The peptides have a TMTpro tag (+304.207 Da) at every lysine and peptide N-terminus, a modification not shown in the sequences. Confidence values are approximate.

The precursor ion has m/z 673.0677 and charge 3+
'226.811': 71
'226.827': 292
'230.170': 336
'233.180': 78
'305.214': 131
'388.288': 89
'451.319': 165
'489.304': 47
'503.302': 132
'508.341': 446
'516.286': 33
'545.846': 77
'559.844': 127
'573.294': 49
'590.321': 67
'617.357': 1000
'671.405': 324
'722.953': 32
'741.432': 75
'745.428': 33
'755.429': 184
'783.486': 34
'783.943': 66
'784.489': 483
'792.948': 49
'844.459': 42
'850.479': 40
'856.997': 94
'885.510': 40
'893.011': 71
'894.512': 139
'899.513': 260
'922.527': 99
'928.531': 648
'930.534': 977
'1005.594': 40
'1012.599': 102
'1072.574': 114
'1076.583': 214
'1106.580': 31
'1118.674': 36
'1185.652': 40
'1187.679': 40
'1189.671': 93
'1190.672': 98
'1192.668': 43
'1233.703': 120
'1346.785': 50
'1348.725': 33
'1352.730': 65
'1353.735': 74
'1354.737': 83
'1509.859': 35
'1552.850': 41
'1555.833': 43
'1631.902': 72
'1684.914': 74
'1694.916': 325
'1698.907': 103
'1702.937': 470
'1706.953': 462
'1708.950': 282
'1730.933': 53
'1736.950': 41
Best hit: D(-h2o)GNKLDLYGK
Reliability: 85%
Mods: dehydration on D1 | Molecular formula: C73[13C]21H152N16[15N]6O25 | Matched intensity: 37% | Cleavages seen: 7 of 9 | Residues the ladder does not order: D1-N3
Annotation: 305.214 is intact tag, 451.319 is y1, 503.302 is b4++, 508.341 is y2, 559.844 is b5++, 573.294 is b3, 617.357 is b6++, 671.405 is y3, 722.953 is y7++, 755.429 is b8++, 783.943 is b9++, 784.489 is y4, 899.513 is y5, 1005.594 is b4, 1012.599 is y6, 1118.674 is b5, 1233.703 is b6, 1346.785 is b7, 1509.859 is b8

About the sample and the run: The digestion used trypsin. MS instrument: Orbitrap Fusion Lumos.